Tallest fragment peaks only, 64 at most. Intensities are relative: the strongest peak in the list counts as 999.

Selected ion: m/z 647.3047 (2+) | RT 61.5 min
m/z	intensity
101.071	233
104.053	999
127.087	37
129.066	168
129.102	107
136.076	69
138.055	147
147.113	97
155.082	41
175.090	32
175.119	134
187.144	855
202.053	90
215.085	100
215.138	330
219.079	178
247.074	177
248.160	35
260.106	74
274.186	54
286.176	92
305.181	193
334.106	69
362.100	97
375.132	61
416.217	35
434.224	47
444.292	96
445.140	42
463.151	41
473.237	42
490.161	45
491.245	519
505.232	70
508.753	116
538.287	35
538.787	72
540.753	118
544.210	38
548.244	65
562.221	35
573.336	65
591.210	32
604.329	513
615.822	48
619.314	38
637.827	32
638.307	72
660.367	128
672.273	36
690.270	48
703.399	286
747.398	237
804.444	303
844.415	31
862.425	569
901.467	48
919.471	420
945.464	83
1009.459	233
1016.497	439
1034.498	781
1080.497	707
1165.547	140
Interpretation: GAMDDTVIGEGTK
Probability: 0.99
Elemental formula: C52H88N14O22S; Calculated mass: 1292.5918 Da; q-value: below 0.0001; Observed mass: 1292.595 Da; Order taken from the database: G1-A2
Explained peaks:
101.071  a2
104.053  imm M
129.066  b2
129.102  y1-H2O
147.113  y1
219.079  int MD-CO
247.074  int MD
248.160  y2
260.106  b3
305.181  y3
362.100  int MDD
375.132  b4
416.217  y4-H2O
434.224  y4
463.151  int MDDT
473.237  y5-H2O
490.161  b5
491.245  y5
508.753  y10-H2O 2+
591.210  b6
604.329  y6
690.270  b7
703.399  y7
804.444  y8
901.467  y9-H2O
919.471  y9
1016.497  y10-H2O
1034.498  y10
1165.547  y11

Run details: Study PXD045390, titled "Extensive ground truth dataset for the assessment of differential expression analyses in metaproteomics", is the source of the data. The proteins had been digested by trypsin. Fragment spectra were generated by HCD and measured on Orbitrap Exploris 480.